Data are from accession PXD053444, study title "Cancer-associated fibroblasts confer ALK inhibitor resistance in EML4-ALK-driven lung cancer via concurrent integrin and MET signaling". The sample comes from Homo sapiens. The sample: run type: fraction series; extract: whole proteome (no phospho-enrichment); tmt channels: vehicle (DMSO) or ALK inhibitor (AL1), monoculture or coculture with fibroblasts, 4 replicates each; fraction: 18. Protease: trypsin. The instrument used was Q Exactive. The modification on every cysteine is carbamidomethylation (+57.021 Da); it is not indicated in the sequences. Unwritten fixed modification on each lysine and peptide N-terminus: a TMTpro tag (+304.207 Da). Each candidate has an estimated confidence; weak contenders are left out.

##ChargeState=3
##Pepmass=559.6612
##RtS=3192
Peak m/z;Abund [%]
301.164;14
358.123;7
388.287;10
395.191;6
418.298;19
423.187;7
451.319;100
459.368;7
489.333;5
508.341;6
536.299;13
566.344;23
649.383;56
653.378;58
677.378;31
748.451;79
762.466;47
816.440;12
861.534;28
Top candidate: GSSLVLYSDK (almost certain)
PTMs: only the fixed ones; Elemental formula: C63[13C]14H127N13[15N]4O23; Error: -1.4 ppm; Cleavages seen: 7 of 9; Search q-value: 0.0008; Organism: Homo sapiens; Precursor neutral mass: 1675.962 Da
Identified fragments:
451.319: y1 +K
566.344: y2 +D
653.378: y3 +S
816.440: y4 +Y
536.299: b3 +GSS
649.383: b4 +L
748.451: b5 +V
861.534: b6 +L